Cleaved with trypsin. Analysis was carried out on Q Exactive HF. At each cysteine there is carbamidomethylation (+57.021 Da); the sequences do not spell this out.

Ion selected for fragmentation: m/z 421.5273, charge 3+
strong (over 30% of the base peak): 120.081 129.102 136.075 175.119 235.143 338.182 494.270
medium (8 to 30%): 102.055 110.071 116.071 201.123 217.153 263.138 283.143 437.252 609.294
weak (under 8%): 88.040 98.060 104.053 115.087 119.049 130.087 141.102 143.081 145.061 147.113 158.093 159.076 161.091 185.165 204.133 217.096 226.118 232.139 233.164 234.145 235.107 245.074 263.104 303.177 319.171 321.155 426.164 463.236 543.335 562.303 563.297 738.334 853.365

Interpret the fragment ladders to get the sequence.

At charge 3+, a precursor m/z of 421.5273 gives a neutral mass of 1261.560 Da.

Here is the y series, read from the C-terminus and starting from water plus a proton (19.018):
y1 175.119: +156.101 = R
y2 338.182: +163.063 = Y
y3 437.252: +99.070 = V
y4 494.270: +57.018 = G
y5 609.294: +115.024 = perhaps D
y6 738.334: +129.040 = E
y7 853.365: +115.031 = D
End of the y ladder to MH+: 409.20 = a gap (residues unknown)

Combined: [409.20 Da]DE[115.024 Da]GVYR. These steps give only the mass of each gap.

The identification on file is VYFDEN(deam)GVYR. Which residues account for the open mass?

409.20 Da is VYF, whose residues add up to 409.200.
115.024 Da is N(deam), whose residues add up to 115.027.
Its calculated mass is 1261.562 Da, and the precursor gives 1261.560.

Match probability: 0.99
Fragment assignments: 88.040 [immonium D], 102.055 [immonium E], 120.081 [immonium F], 136.075 [immonium Y], 158.093 [y1-NH3], 175.119 [y1], 235.107 [int FD-CO], 235.143 [a2], 245.074 [int DE], 263.104 [int FD], 263.138 [b2], 321.155 [y2-NH3], 338.182 [y2], 426.164 [int YFD], 437.252 [y3], 494.270 [y4], 609.294 [y5], 738.334 [y6], 853.365 [y7]